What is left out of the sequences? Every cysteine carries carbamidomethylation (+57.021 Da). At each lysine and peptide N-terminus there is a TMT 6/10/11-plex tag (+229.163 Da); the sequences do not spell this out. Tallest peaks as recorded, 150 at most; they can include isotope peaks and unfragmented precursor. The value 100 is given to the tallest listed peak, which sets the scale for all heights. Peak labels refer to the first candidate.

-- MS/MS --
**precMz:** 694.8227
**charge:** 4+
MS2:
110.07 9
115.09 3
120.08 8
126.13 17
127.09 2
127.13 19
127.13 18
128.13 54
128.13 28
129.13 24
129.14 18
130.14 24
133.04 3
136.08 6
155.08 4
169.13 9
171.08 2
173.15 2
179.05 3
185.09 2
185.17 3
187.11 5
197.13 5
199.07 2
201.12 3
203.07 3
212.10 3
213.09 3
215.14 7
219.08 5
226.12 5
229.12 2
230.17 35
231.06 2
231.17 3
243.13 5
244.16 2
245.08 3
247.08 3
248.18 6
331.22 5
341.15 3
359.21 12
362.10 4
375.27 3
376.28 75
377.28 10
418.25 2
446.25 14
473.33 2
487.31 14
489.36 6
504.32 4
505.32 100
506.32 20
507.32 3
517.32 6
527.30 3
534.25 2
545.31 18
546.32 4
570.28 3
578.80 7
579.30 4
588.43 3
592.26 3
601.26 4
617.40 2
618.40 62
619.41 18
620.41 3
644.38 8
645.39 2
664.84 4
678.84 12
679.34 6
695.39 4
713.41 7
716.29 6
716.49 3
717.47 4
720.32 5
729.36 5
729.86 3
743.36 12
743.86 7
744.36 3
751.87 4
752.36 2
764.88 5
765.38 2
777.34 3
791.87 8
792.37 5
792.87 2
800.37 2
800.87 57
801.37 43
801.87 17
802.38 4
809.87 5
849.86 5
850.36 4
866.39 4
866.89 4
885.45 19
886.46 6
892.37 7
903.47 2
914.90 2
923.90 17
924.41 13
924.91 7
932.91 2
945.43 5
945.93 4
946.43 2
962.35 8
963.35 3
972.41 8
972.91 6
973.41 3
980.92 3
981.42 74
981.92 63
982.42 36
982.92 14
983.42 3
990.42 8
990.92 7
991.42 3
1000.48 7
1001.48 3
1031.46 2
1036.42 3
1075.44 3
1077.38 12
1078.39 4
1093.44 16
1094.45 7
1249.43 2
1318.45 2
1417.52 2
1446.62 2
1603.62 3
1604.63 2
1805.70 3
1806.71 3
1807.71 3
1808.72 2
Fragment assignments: 376.28 y1 +K | 505.32 y2 +E | 618.40 y3 +L | 717.47 y4 +V | 359.21 b1 +E | 446.25 b2 +S | 545.31 b3 +V | 644.38 b4 +V | 849.86 b13²⁺ | 487.31 y2-H2O | 244.16 y2-H2O²⁺ | 527.30 b3-H2O | 713.41 b5-H3PO4 | 885.45 b7-H3PO4 | 1000.48 b8-H3PO4 | 578.80 b9-H3PO4²⁺ | 678.84 b11-H3PO4²⁺ | 743.36 b12-H3PO4²⁺ | 800.87 b13-H3PO4²⁺ | 866.39 b14-H3PO4²⁺ | 923.90 b15-H3PO4²⁺ | 981.42 b16-H3PO4²⁺ | 331.22 a1 | 418.25 a2 | 517.32 a3 | 187.11 int. SV | 203.07 int. DD-CO | 215.14 int. LE-CO | 219.08 int. DM-CO | 231.06 int. DD | 243.13 int. LE | 245.08 int. ED | 247.08 int. DM | 362.10 int. DMD | 230.17 whole tag | 126.13 tag reporter | 127.13 tag reporter | 127.13 tag reporter | 128.13 tag reporter | 128.13 tag reporter | 129.13 tag reporter | 129.14 tag reporter | 130.14 tag reporter | 231.17 whole tag+i | 377.28 y1+i | 506.32 y2+i | 507.32 y2+2i | 546.32 b3+i | 579.30 b9-H3PO4²⁺+i | 619.41 y3+i | 620.41 y3+2i | 645.39 b4+i | 679.34 b11-H3PO4²⁺+i | 743.86 b12-H3PO4²⁺+i | 744.36 b12-H3PO4²⁺+2i | 801.37 b13-H3PO4²⁺+i | 801.87 b13-H3PO4²⁺+2i | 802.38 b13-H3PO4²⁺+3i | 850.36 b13²⁺+i | 866.89 b14-H3PO4²⁺+i | 886.46 b7-H3PO4+i | 924.41 b15-H3PO4²⁺+i | 924.91 b15-H3PO4²⁺+2i | 981.92 b16-H3PO4²⁺+i | 982.42 b16-H3PO4²⁺+2i | 982.92 b16-H3PO4²⁺+3i | 1001.48 b8-H3PO4+i
Proposed peptide: ESVVS[Phospho]GDDRAEEDMDDVLEK [99%]
Mods: phosphorylation on S5
Calculated mass: 2775.2563 Da
Share of listed intensity explained: 77%
Bond coverage: 9 of 19
Protein match: Microtubule-associated protein 1B (Map1b, P14873)
Location: 988-1007
Organism: Mus musculus
Neutral mass: 2775.262 Da

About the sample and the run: Taxonomy: Mus musculus. Experimental condition: strain: C57BL/6J; material: pancreatic islets.